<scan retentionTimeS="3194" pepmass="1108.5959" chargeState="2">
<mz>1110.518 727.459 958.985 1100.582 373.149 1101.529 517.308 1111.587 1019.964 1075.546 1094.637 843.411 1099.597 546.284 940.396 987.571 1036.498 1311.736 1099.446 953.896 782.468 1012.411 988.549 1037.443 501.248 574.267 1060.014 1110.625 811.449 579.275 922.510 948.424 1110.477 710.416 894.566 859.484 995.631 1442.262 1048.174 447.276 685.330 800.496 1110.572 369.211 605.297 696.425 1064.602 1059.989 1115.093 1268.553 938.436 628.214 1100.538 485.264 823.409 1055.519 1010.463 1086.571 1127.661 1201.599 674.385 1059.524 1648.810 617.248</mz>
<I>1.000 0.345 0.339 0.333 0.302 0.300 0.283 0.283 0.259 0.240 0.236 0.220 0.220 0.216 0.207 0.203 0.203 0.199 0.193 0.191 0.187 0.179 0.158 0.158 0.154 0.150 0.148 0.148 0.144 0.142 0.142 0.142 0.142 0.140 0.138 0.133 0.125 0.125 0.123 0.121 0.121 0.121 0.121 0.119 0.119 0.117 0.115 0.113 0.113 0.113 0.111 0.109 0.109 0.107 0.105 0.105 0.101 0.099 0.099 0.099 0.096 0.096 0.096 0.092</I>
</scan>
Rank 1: GWEKPSPIQEHSIPIALTGR
Estimated probability: 90%
Theoretical neutral mass: 2215.1750 Da
Matched intensity: 16%
Neutral mass: 2215.177 Da
Fragment ions: 727.459 is y7; 373.149 is b3; 517.308 is y5; 1099.597 is precursor-H2O^2; 501.248 is b4; 922.510 is y17^2; 710.416 is y7-NH3; 685.330 is b6; 1064.602 is y10

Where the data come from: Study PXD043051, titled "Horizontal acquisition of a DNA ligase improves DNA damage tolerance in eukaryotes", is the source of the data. This sample is of Adineta vaga origin. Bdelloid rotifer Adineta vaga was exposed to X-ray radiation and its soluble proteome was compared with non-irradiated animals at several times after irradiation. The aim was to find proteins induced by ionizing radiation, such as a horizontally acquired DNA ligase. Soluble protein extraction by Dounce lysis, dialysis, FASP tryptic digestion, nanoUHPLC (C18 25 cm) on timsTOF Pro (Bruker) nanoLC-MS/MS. Recorded for this sample: material: whole animal soluble protein extract. Proteolysis was carried out with trypsin. Source instrument: timsTOF Pro.